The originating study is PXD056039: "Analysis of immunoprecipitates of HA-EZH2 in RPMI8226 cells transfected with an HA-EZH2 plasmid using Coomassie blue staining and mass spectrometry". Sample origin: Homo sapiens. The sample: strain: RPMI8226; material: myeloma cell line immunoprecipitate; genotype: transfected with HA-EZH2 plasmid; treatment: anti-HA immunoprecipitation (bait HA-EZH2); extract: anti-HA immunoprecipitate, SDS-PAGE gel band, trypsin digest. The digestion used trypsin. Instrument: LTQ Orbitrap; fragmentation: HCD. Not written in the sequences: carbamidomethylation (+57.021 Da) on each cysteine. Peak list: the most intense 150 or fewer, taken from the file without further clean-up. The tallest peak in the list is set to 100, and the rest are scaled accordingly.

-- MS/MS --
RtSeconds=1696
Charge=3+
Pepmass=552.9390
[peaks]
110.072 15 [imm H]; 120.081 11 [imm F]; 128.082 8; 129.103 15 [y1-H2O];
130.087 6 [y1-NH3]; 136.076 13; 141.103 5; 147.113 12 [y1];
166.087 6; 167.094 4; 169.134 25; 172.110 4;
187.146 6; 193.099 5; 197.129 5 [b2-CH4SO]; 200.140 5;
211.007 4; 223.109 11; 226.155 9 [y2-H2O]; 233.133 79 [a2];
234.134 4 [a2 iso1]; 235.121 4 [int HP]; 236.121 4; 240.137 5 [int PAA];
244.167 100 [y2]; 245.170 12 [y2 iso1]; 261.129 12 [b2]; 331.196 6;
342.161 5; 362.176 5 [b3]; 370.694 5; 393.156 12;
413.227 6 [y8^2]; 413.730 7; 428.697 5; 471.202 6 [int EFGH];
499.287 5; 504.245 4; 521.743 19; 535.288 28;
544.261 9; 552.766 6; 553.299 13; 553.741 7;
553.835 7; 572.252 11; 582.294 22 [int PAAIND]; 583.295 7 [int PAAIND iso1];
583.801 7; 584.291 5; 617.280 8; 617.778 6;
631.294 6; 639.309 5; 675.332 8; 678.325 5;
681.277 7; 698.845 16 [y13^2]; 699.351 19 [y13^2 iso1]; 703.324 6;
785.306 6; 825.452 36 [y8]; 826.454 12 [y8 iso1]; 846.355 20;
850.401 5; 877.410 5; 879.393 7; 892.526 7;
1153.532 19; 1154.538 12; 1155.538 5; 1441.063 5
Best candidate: M(ox)ITEFGHPAAINDPK (0.90)
PTMs: oxidation on M1 | Formula: C73H113N19O23S | Monoisotopic mass: 1655.7977 Da | Precursor mass error: -1.6 ppm | Explained intensity: 51% | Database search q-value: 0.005 | Protein's organism: Homo sapiens | Order not fixed by the main ion series: M1-I2, E4-H7, P8-D13